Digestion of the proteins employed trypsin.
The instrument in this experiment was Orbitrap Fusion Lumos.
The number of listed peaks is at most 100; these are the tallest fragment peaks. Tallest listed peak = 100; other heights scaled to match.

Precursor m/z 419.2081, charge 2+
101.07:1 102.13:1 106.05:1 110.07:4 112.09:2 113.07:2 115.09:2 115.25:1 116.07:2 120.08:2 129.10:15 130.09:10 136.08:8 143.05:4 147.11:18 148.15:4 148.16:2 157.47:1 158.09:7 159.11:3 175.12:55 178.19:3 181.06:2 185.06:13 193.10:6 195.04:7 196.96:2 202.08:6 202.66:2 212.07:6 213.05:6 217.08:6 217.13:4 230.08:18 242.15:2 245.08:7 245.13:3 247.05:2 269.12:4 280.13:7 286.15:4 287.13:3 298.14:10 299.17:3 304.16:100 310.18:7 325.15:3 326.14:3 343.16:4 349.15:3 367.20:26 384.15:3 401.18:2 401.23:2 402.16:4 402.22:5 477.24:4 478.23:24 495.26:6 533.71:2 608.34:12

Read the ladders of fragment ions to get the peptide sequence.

The precursor sits at m/z 419.2081 with charge 2+, so the neutral mass is 836.402 Da.

Take water plus a proton (19.018) as the start and read the y series from the C-terminus:
y1 147.11: +128.09 = K
y2 310.18: +163.07 = Y
y3 367.20: +57.02 = G
y4 495.26: +128.06 = Q
y5 608.34: +113.08 = L/I
Delta (MH+ - last y): 229.07 = tentatively D + N, order unknown

b ladder as read from the N-terminus, with a proton (1.007) as the base:
b2 230.08: +229.07 = tentatively D + N, order unknown
b3 343.16: +113.08 = L/I

Partial sequence: [229.07]LQGYK. L is written for L/I.

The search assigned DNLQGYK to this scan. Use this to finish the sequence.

- DN: calculated 229.070, observed 229.07
Peptide mass: 836.403 Da (calculated).

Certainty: firm, 99%
Annotated peaks: {"y_3+": 367.20, "y_4-NH3+": 478.23, "b_2+": 230.08, "y_1+": 147.11, "y_1-H2O+": 129.10, "y_5+": 608.34, "y_1-NH3+": 130.09, "imm. Y": 136.08, "y_2+": 310.18, "b_2-H2O+": 212.07, "y_4+": 495.26, "b_2-NH3+": 213.05, "a_2+": 202.08, "b_3+": 343.16, "y_4-H2O+": 477.24, "b_3-NH3+": 326.14, "internal QGY": 349.15, "internal LQG": 299.17, "b_3-H2O+": 325.15, "imm. Q": 101.07}